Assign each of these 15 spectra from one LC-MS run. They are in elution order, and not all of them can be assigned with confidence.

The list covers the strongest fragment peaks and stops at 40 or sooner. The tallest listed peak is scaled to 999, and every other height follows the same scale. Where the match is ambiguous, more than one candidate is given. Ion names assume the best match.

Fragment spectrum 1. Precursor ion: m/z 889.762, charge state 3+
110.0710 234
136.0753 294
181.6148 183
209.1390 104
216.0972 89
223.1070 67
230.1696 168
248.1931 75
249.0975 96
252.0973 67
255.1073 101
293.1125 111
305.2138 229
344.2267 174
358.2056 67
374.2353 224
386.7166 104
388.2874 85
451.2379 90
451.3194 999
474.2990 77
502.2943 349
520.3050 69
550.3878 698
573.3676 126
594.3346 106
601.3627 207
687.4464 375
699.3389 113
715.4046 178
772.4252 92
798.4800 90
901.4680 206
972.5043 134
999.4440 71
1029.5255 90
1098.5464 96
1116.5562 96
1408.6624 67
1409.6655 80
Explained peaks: 110.0710 imm(H); 136.0753 imm(Y); 216.0972 int. TN; 293.1125 int. YE; 305.2138 tag ion; 344.2267 y3(2+); 451.3194 y1; 502.2943 b2-98; 550.3878 y2; 601.3627 b3-98; 687.4464 y3; 699.3389 b3; 715.4046 b4-98; 772.4252 b5-98; 798.4800 y4-17; 901.4680 b6-98; 972.5043 b7-98; 999.4440 b6; 1029.5255 b8-98; 1116.5562 b9-98; 1408.6624 b11-98; 1409.6655 b11-98 13C
Peptide: [TMTpro]-S[Phospho]QVNGEAGSYEMTNQHVK[TMTpro] (confidence 99%)
Modified residues: a TMTpro tag on the N-terminus, phosphorylation on S1 and a TMTpro tag on K18; Monoisotopic mass: 2666.2657 Da; Residues whose order the peaks leave open: S1-V3, N4-E6, A7-Q15

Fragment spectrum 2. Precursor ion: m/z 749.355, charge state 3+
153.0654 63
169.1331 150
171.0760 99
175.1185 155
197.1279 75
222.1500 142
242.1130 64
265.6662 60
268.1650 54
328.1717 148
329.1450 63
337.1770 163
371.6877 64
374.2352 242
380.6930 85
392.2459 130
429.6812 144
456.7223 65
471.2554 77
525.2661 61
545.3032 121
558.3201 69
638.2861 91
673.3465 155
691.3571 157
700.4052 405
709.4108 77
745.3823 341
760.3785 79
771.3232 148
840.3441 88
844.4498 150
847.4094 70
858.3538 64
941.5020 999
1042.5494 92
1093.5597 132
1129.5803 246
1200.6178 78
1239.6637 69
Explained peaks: 169.1331 int. PV-28; 175.1185 y1; 197.1279 int. PV; 268.1650 int. PVA; 329.1450 int. AEQ; 471.2554 y8(2+); 525.2661 int. PVAEQ; 545.3032 y4; 558.3201 b3-98; 638.2861 b3-18; 673.3465 b4-98; 745.3823 y6; 760.3785 b5-98; 771.3232 b4; 840.3441 b5-18; 844.4498 y7; 847.4094 b6-98; 858.3538 b5; 941.5020 y8; 1042.5494 y9; 1129.5803 y10; 1200.6178 y11
Peptide: [TMTpro]-S[Phospho]PSDSSTASTPVAEQIER (confidence 65%) or [TMTpro]-SPS[Phospho]DSSTASTPVAEQIER (confidence 35%)
The peaks do not settle the modification site.

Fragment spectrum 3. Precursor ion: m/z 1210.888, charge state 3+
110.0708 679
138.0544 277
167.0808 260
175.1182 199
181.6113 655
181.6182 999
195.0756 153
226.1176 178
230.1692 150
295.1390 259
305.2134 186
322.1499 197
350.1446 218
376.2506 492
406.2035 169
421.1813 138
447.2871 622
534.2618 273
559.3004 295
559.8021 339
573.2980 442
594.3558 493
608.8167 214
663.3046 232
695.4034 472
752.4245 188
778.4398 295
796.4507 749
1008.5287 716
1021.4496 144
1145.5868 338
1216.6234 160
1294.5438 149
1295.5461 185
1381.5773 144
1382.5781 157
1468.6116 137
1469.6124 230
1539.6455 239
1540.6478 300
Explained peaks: 110.0708 imm(H); 175.1182 y1; 226.1176 int. PQ; 305.2134 tag ion; 350.1446 int. PDH; 376.2506 b1; 406.2035 y4; 421.1813 int. PDHA; 447.2871 b2; 534.2618 y5; 573.2980 b8(2+); 594.3558 b3; 608.8167 b9(2+); 663.3046 y6; 695.4034 b4; 778.4398 b5-18; 796.4507 b5; 1008.5287 b7; 1021.4496 y9; 1145.5868 b8; 1216.6234 b9; 1294.5438 y12; 1295.5461 y12 13C; 1381.5773 y13; 1382.5781 y13 13C; 1468.6116 y14; 1469.6124 y14 13C; 1539.6455 y15; 1540.6478 y15 13C
Peptide: [TMTpro]-AAFTTPDHAPLS[Phospho]PQSSVASSGSEQTEEQGSSR (confidence 70%) or [TMTpro]-AAFTTPDHAPLSPQSS[Phospho]VASSGSEQTEEQGSSR (confidence 15%) or [TMTpro]-AAFTTPDHAPLSPQS[Phospho]SVASSGSEQTEEQGSSR (confidence 10%)
The peaks do not settle the modification site.

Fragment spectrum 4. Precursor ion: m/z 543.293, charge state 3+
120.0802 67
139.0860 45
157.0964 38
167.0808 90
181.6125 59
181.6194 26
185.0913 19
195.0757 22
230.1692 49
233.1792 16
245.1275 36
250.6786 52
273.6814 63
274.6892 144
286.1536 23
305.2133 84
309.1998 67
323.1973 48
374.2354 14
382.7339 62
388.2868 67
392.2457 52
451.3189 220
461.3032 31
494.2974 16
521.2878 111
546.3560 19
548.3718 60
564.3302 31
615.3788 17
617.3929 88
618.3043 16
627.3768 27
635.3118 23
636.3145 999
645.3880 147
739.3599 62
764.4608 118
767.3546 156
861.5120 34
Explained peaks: 157.0964 int. SP-28; 167.0808 int. SP-18; 185.0913 int. SP; 274.6892 y2(2+); 305.2133 tag ion; 309.1998 y3-18(2+); 392.2457 a1; 451.3189 y1; 521.2878 b2; 548.3718 y2; 617.3929 y3-18; 618.3043 b3-18; 636.3145 b3
Peptide: [TMTpro]-DTDDIESPK[TMTpro] (confidence 90%)
Modified residues: a TMTpro tag on the N-terminus and a TMTpro tag on K9; Monoisotopic mass: 1626.8598 Da; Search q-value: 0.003; Residues whose order the peaks leave open: D1-T2, D4-S7

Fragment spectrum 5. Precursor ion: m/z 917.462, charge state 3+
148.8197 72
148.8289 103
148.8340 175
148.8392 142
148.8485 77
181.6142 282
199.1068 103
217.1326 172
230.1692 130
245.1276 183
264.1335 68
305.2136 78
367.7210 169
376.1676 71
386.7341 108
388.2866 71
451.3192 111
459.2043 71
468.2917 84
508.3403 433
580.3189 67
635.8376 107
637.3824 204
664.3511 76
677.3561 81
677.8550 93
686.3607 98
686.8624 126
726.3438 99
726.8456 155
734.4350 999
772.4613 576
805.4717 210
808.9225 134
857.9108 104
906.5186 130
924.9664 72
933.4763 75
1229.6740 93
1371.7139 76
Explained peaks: 199.1068 int. TP; 217.1326 int. PF-28; 245.1276 int. PF; 305.2136 tag ion; 367.7210 y4(2+); 376.1676 int. PFM; 386.7341 b4-98(2+); 451.3192 y1; 508.3403 y2; 635.8376 b9-98(2+); 637.3824 y3; 686.3607 b10-98(2+); 686.8624 b10-98(2+) 13C; 726.3438 b10-18(2+); 726.8456 b10-18(2+) 13C; 734.4350 y4; 772.4613 b4-98; 805.4717 y5; 906.5186 y6; 1371.7139 b10-98
Peptide: [TMTpro]-LRES[Phospho]PGSEQTPFMTAPEGK[TMTpro] (confidence 95%)
Modified residues: a TMTpro tag on the N-terminus, phosphorylation on S4 and a TMTpro tag on K19; Monoisotopic mass: 2749.3643 Da; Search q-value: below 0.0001; Residues whose order the peaks leave open: L1-M13

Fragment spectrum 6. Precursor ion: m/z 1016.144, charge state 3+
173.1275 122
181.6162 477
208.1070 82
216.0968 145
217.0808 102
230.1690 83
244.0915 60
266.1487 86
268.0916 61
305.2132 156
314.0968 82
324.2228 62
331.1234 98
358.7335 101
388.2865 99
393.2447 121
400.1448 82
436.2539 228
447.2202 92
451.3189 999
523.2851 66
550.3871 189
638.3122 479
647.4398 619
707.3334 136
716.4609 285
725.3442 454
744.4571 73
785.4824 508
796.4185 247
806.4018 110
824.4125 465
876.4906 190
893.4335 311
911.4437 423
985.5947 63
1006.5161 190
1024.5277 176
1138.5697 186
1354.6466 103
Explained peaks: 216.0968 int. NT; 217.0808 int. TD; 244.0915 int. QD; 305.2132 tag ion; 324.2228 y3(2+); 331.1234 int. NTD; 358.7335 y4-98(2+); 436.2539 b1; 451.3189 y1; 523.2851 b2; 550.3871 y2; 638.3122 b3; 647.4398 y3; 707.3334 b4-18; 716.4609 y4-98; 725.3442 b4; 796.4185 a5; 806.4018 b5-18; 824.4125 b5; 876.4906 y5-98; 893.4335 b6-18; 911.4437 b6; 1006.5161 b7-18; 1024.5277 b7; 1138.5697 b8; 1354.6466 b10
Peptide: [TMTpro]-MSDSVSLNTDSSQDTSLC[Carbamidomethyl]S[Phospho]PVK[TMTpro] (confidence 99%)
Modified residues: a TMTpro tag on the N-terminus, carbamidomethylation on C18, phosphorylation on S19 and a TMTpro tag on K22; Monoisotopic mass: 3045.4169 Da; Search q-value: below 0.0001; Residues whose order the peaks leave open: T9-D10, S11-S19

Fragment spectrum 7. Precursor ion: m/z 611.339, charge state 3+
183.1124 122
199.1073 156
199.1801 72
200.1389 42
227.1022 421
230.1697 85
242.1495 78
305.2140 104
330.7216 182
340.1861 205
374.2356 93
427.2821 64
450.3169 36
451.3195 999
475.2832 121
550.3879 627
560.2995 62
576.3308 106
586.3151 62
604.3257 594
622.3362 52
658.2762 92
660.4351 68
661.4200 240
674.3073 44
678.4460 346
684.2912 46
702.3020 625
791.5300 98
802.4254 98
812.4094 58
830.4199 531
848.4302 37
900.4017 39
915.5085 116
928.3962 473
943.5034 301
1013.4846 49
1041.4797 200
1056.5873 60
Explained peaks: 199.1073 int. EP-28; 227.1022 int. EP; 242.1495 int. IQ; 305.2140 tag ion; 340.1861 int. PEL; 451.3195 y1; 475.2832 b2-98; 550.3879 y2; 604.3257 b3-98; 660.4351 y3-18; 661.4200 y3-17; 674.3073 a3; 678.4460 y3; 684.2912 b3-18; 702.3020 b3; 791.5300 y4; 830.4199 b5-98; 900.4017 a5; 928.3962 b5; 943.5034 b6-98; 1013.4846 a6; 1041.4797 b6; 1056.5873 b7-98
Peptide: [TMTpro]-S[Phospho]TEPELIQVK[TMTpro] (confidence 90%) or [TMTpro]-ST[Phospho]EPELIQVK[TMTpro] (confidence 10%)
The peaks do not settle the modification site.
Modified residues: a TMTpro tag on the N-terminus, phosphorylation on S1 and a TMTpro tag on K10; Monoisotopic mass: 1830.9989 Da; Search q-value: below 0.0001; Residues whose order the peaks leave open: S1-E3, P4-E5

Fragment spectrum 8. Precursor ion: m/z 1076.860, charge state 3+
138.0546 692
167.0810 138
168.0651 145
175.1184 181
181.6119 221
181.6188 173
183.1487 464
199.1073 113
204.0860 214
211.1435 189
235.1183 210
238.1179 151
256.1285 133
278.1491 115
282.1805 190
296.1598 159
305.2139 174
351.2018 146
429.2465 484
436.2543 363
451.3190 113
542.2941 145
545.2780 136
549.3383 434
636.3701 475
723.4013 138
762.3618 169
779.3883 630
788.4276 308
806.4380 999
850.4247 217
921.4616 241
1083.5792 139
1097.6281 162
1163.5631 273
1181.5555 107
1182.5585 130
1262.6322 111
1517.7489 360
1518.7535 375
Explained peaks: 175.1184 y1; 183.1487 int. PI-28; 199.1073 int. PT; 211.1435 int. PI; 235.1183 int. PH; 238.1179 int. APS-18; 256.1285 int. APS; 278.1491 int. PPT-18; 282.1805 int. PIA; 296.1598 int. PPT; 305.2139 tag ion; 436.2543 b1; 545.2780 y4; 549.3383 b2; 636.3701 b3; 723.4013 b4; 762.3618 y6-17; 779.3883 y6; 806.4380 b5-98; 850.4247 y7; 921.4616 y8; 1163.5631 y10; 1181.5555 b8-18; 1182.5585 b8-18 13C; 1262.6322 y11; 1517.7489 y14; 1518.7535 y14 13C
Peptide: [TMTpro]-MLSST[Phospho]PPTPIAC[Carbamidomethyl]APSAVNQAAPHQQNR (confidence 95%)
Modified residues: a TMTpro tag on the N-terminus, phosphorylation on T5 and carbamidomethylation on C12; Monoisotopic mass: 3227.5542 Da; Residues whose order the peaks leave open: T5-A13, P14-A16, N18-Q19, P22-H23, Q24-N26

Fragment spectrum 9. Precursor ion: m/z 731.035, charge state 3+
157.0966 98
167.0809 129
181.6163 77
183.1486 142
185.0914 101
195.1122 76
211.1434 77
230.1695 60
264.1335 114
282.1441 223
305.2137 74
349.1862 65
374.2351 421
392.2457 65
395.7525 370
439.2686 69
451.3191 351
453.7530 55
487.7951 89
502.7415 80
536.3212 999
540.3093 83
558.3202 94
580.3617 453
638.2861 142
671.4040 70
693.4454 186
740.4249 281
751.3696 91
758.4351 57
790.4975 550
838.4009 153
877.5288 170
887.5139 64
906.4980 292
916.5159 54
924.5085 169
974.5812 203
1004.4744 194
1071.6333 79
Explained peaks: 157.0966 int. PS-28; 167.0809 int. PS-18; 183.1486 int. PL-28; 185.0914 int. PS; 195.1122 int. PP; 211.1434 int. PL; 264.1335 int. PPS-18; 282.1441 int. PPS; 305.2137 tag ion; 395.7525 y4(2+); 439.2686 y5(2+); 451.3191 y1; 487.7951 y6(2+); 536.3212 y7(2+); 558.3202 b3-98; 580.3617 y2; 638.2861 b3-18; 671.4040 b4-98; 693.4454 y3; 751.3696 b4-18; 758.4351 b5-98; 790.4975 y4; 838.4009 b5-18; 877.5288 y5; 974.5812 y6; 1071.6333 y7
Peptide: [TMTpro]-S[Phospho]PSLSPS[Phospho]PPSPLEK[TMTpro] (confidence 50%) or [TMTpro]-S[Phospho]PSLS[Phospho]PSPPSPLEK[TMTpro] (confidence 45%)
The peaks do not settle the modification site.

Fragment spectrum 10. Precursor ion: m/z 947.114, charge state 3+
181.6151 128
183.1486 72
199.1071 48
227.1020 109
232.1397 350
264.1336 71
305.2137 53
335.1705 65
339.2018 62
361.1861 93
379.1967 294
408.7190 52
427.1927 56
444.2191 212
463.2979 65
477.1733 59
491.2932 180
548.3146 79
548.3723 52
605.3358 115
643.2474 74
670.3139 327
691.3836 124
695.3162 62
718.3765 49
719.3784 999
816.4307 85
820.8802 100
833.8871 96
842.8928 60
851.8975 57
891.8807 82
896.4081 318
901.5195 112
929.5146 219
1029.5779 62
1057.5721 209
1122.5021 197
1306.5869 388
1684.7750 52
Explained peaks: 199.1071 int. PT; 227.1020 int. PE; 232.1397 y2; 305.2137 tag ion; 339.2018 int. PLQ; 427.1927 y4-17; 444.2191 y4; 463.2979 a1; 477.1733 int. PPTT[Phospho]; 491.2932 b1; 548.3146 b2; 605.3358 b3; 670.3139 y6; 691.3836 a4; 695.3162 y13-98(2+); 719.3784 b4; 816.4307 b5; 842.8928 y16-98(2+); 891.8807 y16(2+); 896.4081 y8; 901.5195 a6; 929.5146 b6; 1029.5779 a7; 1057.5721 b7; 1122.5021 y10; 1306.5869 y12; 1684.7750 y16-98
Peptide: [TMTpro]-WGGNPLQPPTT[Phospho]PSPEPEPEPDGR (confidence 90%) or [TMTpro]-WGGNPLQPPT[Phospho]TPSPEPEPEPDGR (confidence 5%)
The peaks do not settle the modification site.
Modified residues: a TMTpro tag on the N-terminus and phosphorylation on T11; Monoisotopic mass: 2838.3186 Da; Residues whose order the peaks leave open: P8-T11, P12-S13, P14-E15, P16-E17, P18-E19, P20-D21, G22-R23

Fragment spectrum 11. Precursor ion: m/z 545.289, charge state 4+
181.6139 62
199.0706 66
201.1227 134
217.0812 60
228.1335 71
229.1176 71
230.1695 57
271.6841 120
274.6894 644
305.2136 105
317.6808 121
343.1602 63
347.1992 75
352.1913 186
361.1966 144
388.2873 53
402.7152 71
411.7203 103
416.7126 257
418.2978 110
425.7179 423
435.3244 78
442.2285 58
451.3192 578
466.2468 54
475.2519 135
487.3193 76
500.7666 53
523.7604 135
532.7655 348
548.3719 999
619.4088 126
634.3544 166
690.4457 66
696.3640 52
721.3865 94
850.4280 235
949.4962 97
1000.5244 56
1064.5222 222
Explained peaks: 199.0706 int. SE-18; 201.1227 int. EV-28; 217.0812 int. SE; 228.1335 int. LN; 229.1176 int. EV; 274.6894 y2(2+); 305.2136 tag ion; 343.1602 int. DLN; 418.2978 b1; 442.2285 int. VDLN; 451.3192 y1; 487.3193 b2-98; 548.3719 y2; 619.4088 y3; 634.3544 b3-98; 690.4457 y4; 721.3865 b4-98; 850.4280 b5-98; 949.4962 b6-98; 1064.5222 b7-98
Peptide: [TMTpro]-IS[Phospho]M[Oxidation]SEVDLNVAAPK[TMTpro] (confidence 95%)
Modified residues: a TMTpro tag on the N-terminus, phosphorylation on S2, oxidation on M3 and a TMTpro tag on K14; Monoisotopic mass: 2177.1300 Da; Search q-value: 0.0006; Residues whose order the peaks leave open: S2-V10

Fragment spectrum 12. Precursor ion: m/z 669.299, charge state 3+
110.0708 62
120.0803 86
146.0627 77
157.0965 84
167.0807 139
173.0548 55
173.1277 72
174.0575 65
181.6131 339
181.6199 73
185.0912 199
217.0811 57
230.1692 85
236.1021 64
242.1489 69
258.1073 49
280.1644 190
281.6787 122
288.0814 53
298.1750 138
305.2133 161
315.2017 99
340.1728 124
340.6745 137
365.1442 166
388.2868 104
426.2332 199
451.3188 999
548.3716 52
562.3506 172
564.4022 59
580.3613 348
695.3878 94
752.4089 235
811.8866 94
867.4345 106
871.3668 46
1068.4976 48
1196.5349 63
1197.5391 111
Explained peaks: 146.0627 a1; 157.0965 int. PS-28; 167.0807 int. PS-18; 173.0548 int. DG; 174.0575 b1; 185.0912 int. PS; 242.1489 int. LQ; 258.1073 int. QE; 280.1644 int. LPS-18; 281.6787 y2-18(2+); 288.0814 int. DGD; 298.1750 int. LPS; 305.2133 tag ion; 426.2332 int. PSLQ; 451.3188 y1; 562.3506 y2-18; 580.3613 y2; 695.3878 y3; 752.4089 y4; 867.4345 y5; 1196.5349 y8-98
Peptide: [Acetyl]-MLPSLQES[Phospho]MDGDEK[TMTpro] (confidence 65%) or [Acetyl]-MLPS[Phospho]LQESMDGDEK[TMTpro] (confidence 35%)
The peaks do not settle the modification site.

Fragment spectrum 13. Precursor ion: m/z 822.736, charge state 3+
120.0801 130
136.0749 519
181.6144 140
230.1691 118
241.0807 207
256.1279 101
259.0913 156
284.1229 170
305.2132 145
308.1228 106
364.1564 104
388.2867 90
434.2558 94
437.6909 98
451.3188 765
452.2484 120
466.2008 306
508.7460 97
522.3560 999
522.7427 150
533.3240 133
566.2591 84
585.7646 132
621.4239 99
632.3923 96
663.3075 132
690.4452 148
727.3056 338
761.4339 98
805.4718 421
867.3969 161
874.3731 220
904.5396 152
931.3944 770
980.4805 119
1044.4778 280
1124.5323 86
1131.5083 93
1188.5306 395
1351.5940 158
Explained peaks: 120.0801 imm(F); 136.0749 imm(Y); 305.2132 tag ion; 308.1228 int. SGY; 451.3188 y1; 452.2484 b1; 522.3560 y2; 621.4239 y3; 663.3075 b3-64; 690.4452 y4-98; 727.3056 b3; 805.4718 y5-98; 867.3969 b5-64; 874.3731 b4; 904.5396 y6-98; 931.3944 b5; 980.4805 b6-64; 1044.4778 b6; 1124.5323 b8-64; 1131.5083 b7; 1188.5306 b8; 1351.5940 b9
Peptide: [TMTpro]-M[Oxidation]C[Carbamidomethyl]DFGISGYLVDS[Phospho]VAK[TMTpro] (confidence 99%)
Modified residues: a TMTpro tag on the N-terminus, oxidation on M1, carbamidomethylation on C2, phosphorylation on S13 and a TMTpro tag on K16; Monoisotopic mass: 2465.1869 Da; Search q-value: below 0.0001; Residues whose order the peaks leave open: C2-D3, L10-S13

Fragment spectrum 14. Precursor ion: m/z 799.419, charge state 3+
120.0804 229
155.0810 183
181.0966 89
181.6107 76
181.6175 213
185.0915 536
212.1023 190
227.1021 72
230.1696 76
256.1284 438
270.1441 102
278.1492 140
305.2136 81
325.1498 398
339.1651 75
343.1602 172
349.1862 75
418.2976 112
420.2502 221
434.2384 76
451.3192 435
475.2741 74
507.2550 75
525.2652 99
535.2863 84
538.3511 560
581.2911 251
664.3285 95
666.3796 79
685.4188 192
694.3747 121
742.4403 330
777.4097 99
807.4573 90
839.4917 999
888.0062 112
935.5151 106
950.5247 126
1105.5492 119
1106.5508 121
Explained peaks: 120.0804 imm(F); 155.0810 int. PG; 185.0915 b2; 256.1284 b3; 305.2136 tag ion; 325.1498 b4-18; 339.1651 int. PPGS; 343.1602 b4; 420.2502 y5(2+); 451.3192 y1; 475.2741 y6-18(2+); 525.2652 b6-98; 538.3511 y2; 581.2911 int. PPGSLE; 685.4188 y3; 742.4403 y4; 839.4917 y5; 950.5247 y6-17; 1105.5492 b12-98; 1106.5508 b12-98 13C
Peptide: [Acetyl]-AAASVT[Phospho]PPGSLELLQPGFSK[TMTpro] (confidence 80%) or [Acetyl]-AAASVTPPGS[Phospho]LELLQPGFSK[TMTpro] (confidence 20%)
The peaks do not settle the modification site.

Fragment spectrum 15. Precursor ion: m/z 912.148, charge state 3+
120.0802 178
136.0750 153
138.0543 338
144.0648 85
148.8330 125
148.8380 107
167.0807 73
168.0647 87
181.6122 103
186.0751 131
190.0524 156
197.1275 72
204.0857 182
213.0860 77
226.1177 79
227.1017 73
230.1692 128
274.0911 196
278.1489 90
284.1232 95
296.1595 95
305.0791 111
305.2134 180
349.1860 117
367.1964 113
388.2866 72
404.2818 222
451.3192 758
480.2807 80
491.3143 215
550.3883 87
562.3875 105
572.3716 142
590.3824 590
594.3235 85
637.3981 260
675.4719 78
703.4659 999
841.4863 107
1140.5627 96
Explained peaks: 120.0802 imm(F); 278.1489 int. PPT-18; 296.1595 int. PPT; 305.2134 tag ion; 367.1964 int. PPTA; 404.2818 b1; 451.3192 y1; 480.2807 int. PPTAL; 491.3143 b2; 562.3875 a3; 572.3716 b3-18; 590.3824 b3; 594.3235 int. PPTALN; 637.3981 y2; 675.4719 a4; 703.4659 b4; 841.4863 y4; 1140.5627 y7-98
Peptide: [TMTpro]-VSVIPPTALNSIDS[Phospho]DGFWK[TMTpro] (confidence 55%) or [TMTpro]-VSVIPPT[Phospho]ALNSIDSDGFWK[TMTpro] (confidence 25%) or [TMTpro]-VSVIPPTALNS[Phospho]IDSDGFWK[TMTpro] (confidence 10%)
The peaks do not settle the modification site.

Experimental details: Source species: Homo sapiens. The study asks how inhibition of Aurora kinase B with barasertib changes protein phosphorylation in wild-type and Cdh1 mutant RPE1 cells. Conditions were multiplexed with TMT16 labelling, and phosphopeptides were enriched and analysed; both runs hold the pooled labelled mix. Urea lysis, reduction/alkylation, LysC/trypsin digestion, TMT16 labelling, pooling, Fe-NTA phosphopeptide enrichment, StageTip desalting; hrMS2 on Orbitrap Eclipse (flow-through fractionated by basic reverse phase for RTS-SPS-MS3). Conditions of this sample: strain: RPE1; material: cells; tmt mix: wild type and Cdh1 mutant, barasertib and untreated. Peptides were generated by digestion with trypsin. MS2 spectra: HCD, acquired on Orbitrap Eclipse.